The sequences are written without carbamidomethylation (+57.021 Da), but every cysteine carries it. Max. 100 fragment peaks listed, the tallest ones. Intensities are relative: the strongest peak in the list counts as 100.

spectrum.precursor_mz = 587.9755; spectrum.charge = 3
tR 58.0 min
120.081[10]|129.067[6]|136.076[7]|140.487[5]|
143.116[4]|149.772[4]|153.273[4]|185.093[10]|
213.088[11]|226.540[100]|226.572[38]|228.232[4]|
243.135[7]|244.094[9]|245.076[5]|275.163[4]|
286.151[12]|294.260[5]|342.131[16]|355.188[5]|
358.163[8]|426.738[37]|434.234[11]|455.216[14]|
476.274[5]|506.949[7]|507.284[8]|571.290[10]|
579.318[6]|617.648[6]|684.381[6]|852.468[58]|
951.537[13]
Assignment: AGDPDELIVPALHGTTR - very likely, 90%
Modified residues: none; Formula: C76H124N22O26; Theoretical neutral mass: 1760.9057 Da; Precursor mass error: -0.6 ppm; Explained intensity: 48%; Measured neutral mass: 1760.905 Da
Fragment ions: 129.067 b(2); 244.094 b(3); 286.151 y(5)^2; 342.131 int PDE; 358.163 int DEL; 426.738 y(8)^2; 434.234 y(4); 455.216 int PDEL; 476.274 y(9)^2; 506.949 y(14)^3; 507.284 y(14)^3 M+1; 571.290 y(5); 684.381 y(6); 852.468 y(8); 951.537 y(9)

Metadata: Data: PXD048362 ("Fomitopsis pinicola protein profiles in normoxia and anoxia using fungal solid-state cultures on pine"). The analysed material came from Fomitopsis pinicola. Digestion of the proteins employed trypsin. Instrument: Orbitrap Exploris 480.